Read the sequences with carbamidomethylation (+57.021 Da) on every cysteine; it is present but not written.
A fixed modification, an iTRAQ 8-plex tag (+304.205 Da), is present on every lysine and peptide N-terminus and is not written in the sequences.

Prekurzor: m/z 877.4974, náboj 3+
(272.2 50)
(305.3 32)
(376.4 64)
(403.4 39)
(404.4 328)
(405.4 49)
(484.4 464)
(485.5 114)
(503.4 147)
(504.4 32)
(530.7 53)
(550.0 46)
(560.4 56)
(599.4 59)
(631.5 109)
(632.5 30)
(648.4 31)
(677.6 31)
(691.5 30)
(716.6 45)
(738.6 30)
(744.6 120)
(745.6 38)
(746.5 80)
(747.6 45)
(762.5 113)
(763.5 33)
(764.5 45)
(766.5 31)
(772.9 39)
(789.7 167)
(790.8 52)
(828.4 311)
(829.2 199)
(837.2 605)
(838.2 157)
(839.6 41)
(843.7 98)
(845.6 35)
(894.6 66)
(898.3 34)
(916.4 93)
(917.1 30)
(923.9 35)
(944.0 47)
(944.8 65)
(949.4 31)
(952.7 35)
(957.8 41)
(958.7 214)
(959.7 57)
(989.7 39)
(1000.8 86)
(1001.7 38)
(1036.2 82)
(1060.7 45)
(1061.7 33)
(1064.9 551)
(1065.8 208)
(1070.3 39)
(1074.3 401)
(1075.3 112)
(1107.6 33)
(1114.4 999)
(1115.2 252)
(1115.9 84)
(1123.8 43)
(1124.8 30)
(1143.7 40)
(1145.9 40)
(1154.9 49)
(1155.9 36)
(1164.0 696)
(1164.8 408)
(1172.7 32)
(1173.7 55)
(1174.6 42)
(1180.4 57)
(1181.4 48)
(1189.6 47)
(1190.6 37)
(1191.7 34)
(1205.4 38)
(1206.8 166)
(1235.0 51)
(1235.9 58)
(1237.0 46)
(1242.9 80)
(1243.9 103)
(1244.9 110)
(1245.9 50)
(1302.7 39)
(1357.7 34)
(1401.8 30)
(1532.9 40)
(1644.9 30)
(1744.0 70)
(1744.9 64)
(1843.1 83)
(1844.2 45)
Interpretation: VVGALVDQGIFEELTRDVLPR [very strong]
Modifications: only the fixed ones
Chemical formula: C111[13C]7H196N31[15N]O35
Theoretical neutral mass: 2629.4746 Da
Explained intensity: 49%
Measured neutral mass: 2629.470 Da
Matched peaks:
272.2,y_2+
376.4,a_1+
404.4,b_1+
405.4,b_1+ isotope
484.4,y_4+
485.5,y_4+ isotope
503.4,b_2+
504.4,b_2+ isotope
550.0,y_9++
560.4,b_3+
599.4,y_5+
631.5,b_4+
632.5,b_4+ isotope
716.6,a_5+
744.6,y_12++ or b_5+
772.9,y_13++
837.2,y_14++
839.6,y_7-NH3+
843.7,b_6+
894.6,y_15++
944.0,y_16++
952.7,y_8-NH3+
958.7,b_7+
959.7,b_7+ isotope
1000.8,y_17++
1036.2,y_18++
1064.9,y_19++
1074.3,b_17++
1114.4,y_20++
1123.8,b_18++
1143.7,b_9+
1180.4,b_19++
1532.9,b_12+
1644.9,b_13-NH3+

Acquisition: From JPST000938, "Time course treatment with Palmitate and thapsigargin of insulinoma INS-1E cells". Sample from Rattus rattus. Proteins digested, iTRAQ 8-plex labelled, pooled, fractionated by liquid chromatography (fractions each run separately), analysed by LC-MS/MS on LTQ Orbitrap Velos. Enzymatic digestion was performed using trypsin. Tandem mass spectra were obtained on LTQ Orbitrap Velos by means of CID fragmentation. Fragment m/z values are accurate only to about 0.5.